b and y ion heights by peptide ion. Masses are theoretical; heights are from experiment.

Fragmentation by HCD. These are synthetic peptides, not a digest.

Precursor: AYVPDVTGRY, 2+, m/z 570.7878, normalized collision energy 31
182.081 1 [y1]
334.176 7 [b3]
395.204 9 [y3]
404.203 95 [y7²⁺]
496.251 15 [y4]
595.320 21 [y5]
710.347 21 [y6]
807.400 100 [y7]

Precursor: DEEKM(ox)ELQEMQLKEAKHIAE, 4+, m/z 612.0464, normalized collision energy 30
148.060 35 [y1]
219.098 14 [y2]
245.077 48 [b2]
325.129 3 [b5²⁺]
332.182 5 [y3]
334.690 3 [y6²⁺]
374.119 8 [b3]
389.650 23 [b6²⁺]
446.192 9 [b7²⁺]
463.259 5 [y8²⁺]
469.241 18 [y4]
502.214 11 [b4]
518.936 5 [y13³⁺]
519.801 5 [y9²⁺]
556.631 3 [y14³⁺]
583.830 14 [y10²⁺]
597.336 6 [y5]
599.645 3 [y15³⁺]
649.250 9 [b5]
649.350 42 [y11²⁺]
668.373 14 [y6]
691.355 17 [y17³⁺]
713.872 89 [y12²⁺]
734.370 45 [y18³⁺]
743.029 5 [b18³⁺]
766.708 5 [b19³⁺]
777.901 100 [y13²⁺]
778.292 71 [b6]
797.415 17 [y7]
834.443 17 [y14²⁺]
891.376 14 [b7]
898.964 6 [y15²⁺]
925.510 12 [y8]
972.482 5 [y16²⁺]
1038.594 6 [y9]

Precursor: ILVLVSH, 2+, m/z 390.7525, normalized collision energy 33
156.077 100 [y1]
227.175 21 [b2]
243.109 34 [y2]
326.244 3 [b3]
342.177 10 [y3]
455.261 6 [y4]
554.330 7 [y5]
667.414 3 [y6]

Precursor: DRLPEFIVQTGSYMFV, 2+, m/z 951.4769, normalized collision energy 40
118.086 4 [y1]
265.155 68 [y2]
272.135 21 [b2]
385.219 18 [b3]
485.771 11 [b8²⁺]
600.325 8 [b10²⁺]
611.315 41 [b5]
758.383 64 [b6]
871.467 100 [b7]
970.536 74 [b8]
1098.594 37 [b9]
1199.642 6 [b10]
1256.663 6 [b11]
1343.695 13 [b12]
1506.759 6 [b13]

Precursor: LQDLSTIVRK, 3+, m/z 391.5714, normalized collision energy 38
147.113 43 [y1]
242.150 27 [b2]
303.214 31 [y2]
308.711 4 [y5²⁺]
352.227 8 [y6²⁺]
357.177 47 [b3]
402.282 100 [y3]
466.282 3 [y8²⁺]
515.366 72 [y4]
616.414 66 [y5]
703.446 100 [y6]
816.530 19 [y7]
931.557 5 [y8]

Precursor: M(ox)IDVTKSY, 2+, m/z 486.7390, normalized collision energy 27
182.081 35 [y1]
261.127 33 [b2]
269.113 25 [y2]
299.166 2 [y5²⁺]
376.154 23 [b3]
396.202 3 [b7²⁺]
397.208 20 [y3]
475.222 9 [b4]
498.256 36 [y4]
576.270 6 [b5]
597.324 20 [y5]
704.365 2 [b6]
712.351 100 [y6]
825.435 12 [y7]

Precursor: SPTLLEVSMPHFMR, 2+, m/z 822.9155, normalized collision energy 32
175.119 10 [y1]
185.092 12 [b2]
286.140 23 [b3]
306.159 5 [y2]
399.224 27 [b4]
453.228 9 [y3]
512.308 18 [b5]
590.287 4 [y4]
623.807 3 [y10²⁺]
641.350 13 [b6]
687.340 54 [y5]
740.419 6 [b7]
779.399 4 [y13²⁺]
818.380 22 [y6]
905.412 83 [y7]
1004.480 64 [y8]
1133.523 100 [y9]
1246.607 75 [y10]
1359.691 19 [y11]
1460.739 18 [y12]